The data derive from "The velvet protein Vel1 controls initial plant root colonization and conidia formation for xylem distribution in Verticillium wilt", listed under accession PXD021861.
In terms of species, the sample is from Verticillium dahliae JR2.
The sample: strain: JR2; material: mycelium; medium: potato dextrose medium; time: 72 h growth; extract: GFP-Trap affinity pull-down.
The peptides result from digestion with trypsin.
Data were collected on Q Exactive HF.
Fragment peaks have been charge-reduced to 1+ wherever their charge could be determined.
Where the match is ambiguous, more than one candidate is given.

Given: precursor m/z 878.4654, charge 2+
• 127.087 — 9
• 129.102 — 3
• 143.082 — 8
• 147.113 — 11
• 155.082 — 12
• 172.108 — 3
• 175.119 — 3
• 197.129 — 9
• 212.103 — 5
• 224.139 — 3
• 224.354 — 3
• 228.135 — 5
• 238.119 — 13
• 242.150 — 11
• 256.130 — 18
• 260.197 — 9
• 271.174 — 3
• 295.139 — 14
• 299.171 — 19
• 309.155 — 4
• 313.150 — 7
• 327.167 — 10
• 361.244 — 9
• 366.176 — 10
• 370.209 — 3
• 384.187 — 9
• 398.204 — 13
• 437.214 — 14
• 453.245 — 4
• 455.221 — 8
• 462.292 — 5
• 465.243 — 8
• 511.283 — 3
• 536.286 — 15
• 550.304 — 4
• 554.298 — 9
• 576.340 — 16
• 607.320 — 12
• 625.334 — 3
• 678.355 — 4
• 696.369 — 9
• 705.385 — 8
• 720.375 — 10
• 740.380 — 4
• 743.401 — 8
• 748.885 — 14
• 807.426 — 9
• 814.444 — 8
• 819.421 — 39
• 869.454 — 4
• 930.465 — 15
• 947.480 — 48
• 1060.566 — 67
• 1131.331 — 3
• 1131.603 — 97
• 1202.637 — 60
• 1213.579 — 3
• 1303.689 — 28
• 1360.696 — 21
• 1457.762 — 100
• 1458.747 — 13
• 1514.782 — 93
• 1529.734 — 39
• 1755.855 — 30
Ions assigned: int(GP-CO) 127.087, y1-H2O 129.102, b2 143.082, y1 147.113, int(GP) 155.082, int(GPG) 212.103, b3-H2O 224.139, int(AVG) 228.135, int(PGT-H2O) 238.119, b3 242.150, int(PGT) 256.130, y2 260.197, a4 271.174, b4 299.171, int(GPGT) 313.150, int(PGTA) 327.167, y3 361.244, int(PGTAA) 398.204, b6 453.245, y4 462.292, b7-H2O 536.286, b7 554.298, y5 576.340, b8-H2O 607.320, b8 625.334, b9-H2O 678.355, b9 696.369, y6 705.385, y14-H2O^2 720.375, y15-H2O^2 748.885, y16^2 807.426, y7 819.421, prec-H2O^2 869.454, y8-NH3 930.465, y8 947.480, y9 1060.566, y10 1131.603, y11 1202.637, y12 1303.689, y13 1360.696, y14 1457.762, y15 1514.782
Candidate: AAVGPGTAALQNENTTLK (99%)
Precursor error: -0.0 ppm | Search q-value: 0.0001 | Order taken from the database: none